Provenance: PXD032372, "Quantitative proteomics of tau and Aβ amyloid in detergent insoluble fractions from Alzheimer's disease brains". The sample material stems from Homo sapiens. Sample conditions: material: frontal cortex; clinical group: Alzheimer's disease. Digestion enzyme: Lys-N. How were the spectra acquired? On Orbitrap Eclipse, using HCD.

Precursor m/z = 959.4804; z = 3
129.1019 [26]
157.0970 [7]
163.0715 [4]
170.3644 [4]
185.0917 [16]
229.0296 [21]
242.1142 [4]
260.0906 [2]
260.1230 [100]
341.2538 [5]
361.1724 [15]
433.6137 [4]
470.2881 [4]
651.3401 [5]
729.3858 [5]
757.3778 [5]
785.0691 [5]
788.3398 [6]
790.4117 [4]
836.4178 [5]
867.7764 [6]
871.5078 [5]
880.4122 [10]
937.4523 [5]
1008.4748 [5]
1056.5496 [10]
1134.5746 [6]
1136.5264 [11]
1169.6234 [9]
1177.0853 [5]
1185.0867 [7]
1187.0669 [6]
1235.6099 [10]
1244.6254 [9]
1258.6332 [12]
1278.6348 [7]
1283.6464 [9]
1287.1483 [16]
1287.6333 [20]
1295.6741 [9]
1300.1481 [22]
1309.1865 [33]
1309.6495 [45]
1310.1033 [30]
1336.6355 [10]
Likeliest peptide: KVLEEEKEAINQETVQQRDTFTPSG [very strong]
Modifications: none
Calculated monoisotopic mass: 2875.4199 Da
Bond coverage: 14 of 24
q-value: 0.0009
Source protein: Microtubule-associated protein 2 (MAP2, P11137)
Residues: 406-430
Species: Homo sapiens
Termini: one end was not made by the enzyme
Order not fixed by the main ion series: K1-L3, E5-A9, N11-E13, R18-D19, S24-G25
Fragment assignments:
129.1019 [26] unassigned
157.0970 [7] PS-CO internal
163.0715 [4] y2+
170.3644 [4] unassigned
185.0917 [16] PS internal
229.0296 [21] unassigned
242.1142 [4] y3-H2O+
260.0906 [2] unassigned
260.1230 [100] y3+
341.2538 [5] b3+
361.1724 [15] y4+
433.6137 [4] unassigned
470.2881 [4] b4+
651.3401 [5] unassigned
729.3858 [5] unassigned
757.3778 [5] unassigned
785.0691 [5] unassigned
788.3398 [6] unassigned
790.4117 [4] unassigned
836.4178 [5] unassigned
867.7764 [6] unassigned
871.5078 [5] unassigned
880.4122 [10] y8+
937.4523 [5] y17-H2O++
1008.4748 [5] y9+
1056.5496 [10] b9+
1134.5746 [6] b19++
1136.5264 [11] y10+
1169.6234 [9] b10+
1177.0853 [5] unassigned
1185.0867 [7] b20++
1187.0669 [6] unassigned
1235.6099 [10] y11+
1244.6254 [9] unassigned
1258.6332 [12] b21++
1278.6348 [7] unassigned
1283.6464 [9] unassigned
1287.1483 [16] unassigned
1287.6333 [20] unassigned
1295.6741 [9] unassigned
1300.1481 [22] b22-H2O++
1309.1865 [33] unassigned
1309.6495 [45] unassigned
1310.1033 [30] unassigned
1336.6355 [10] y12+